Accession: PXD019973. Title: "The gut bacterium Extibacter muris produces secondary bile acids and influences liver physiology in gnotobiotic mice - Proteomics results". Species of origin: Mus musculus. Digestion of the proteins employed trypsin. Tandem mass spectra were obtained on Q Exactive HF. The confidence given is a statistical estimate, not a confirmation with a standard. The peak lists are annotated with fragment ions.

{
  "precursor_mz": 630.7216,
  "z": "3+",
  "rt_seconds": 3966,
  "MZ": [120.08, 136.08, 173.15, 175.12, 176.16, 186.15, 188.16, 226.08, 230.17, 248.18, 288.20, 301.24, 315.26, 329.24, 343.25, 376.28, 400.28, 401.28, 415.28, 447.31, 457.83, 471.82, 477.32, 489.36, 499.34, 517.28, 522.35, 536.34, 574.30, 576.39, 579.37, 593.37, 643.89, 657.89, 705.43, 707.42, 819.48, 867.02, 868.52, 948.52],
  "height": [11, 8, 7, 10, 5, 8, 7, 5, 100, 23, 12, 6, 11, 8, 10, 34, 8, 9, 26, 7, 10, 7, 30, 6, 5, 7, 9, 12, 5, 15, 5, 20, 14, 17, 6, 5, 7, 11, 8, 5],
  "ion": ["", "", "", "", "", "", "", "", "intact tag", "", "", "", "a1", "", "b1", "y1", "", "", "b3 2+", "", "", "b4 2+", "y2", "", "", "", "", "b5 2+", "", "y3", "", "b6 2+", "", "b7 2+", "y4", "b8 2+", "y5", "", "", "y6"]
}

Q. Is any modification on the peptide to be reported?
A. Yes (a TMT 6/10/11-plex tag on the N-terminus, a TMT 6/10/11-plex tag on K2 and a TMT 6/10/11-plex tag on K10).

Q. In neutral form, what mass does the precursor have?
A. M = (m/z − 1.00728) × 3 = 1889.143 Da.

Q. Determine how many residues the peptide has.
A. A total of 10 residues.

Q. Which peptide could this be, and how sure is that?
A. (tmt)-IK(tmt)ELENEVTK(tmt), confident, 99%

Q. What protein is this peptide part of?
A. Bone marrow stromal antigen 2 (Bst2, Q8R2Q8), residues 121 to 130.

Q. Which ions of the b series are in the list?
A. b1, b3, b4, b5, b6, b7 and b8.

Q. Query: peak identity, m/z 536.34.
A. The m/z 536.34 peak is b5 2+, meaning the first 5 residues (IKELE), charge 2+.

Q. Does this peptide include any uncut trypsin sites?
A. Count: 1. Location: after K2.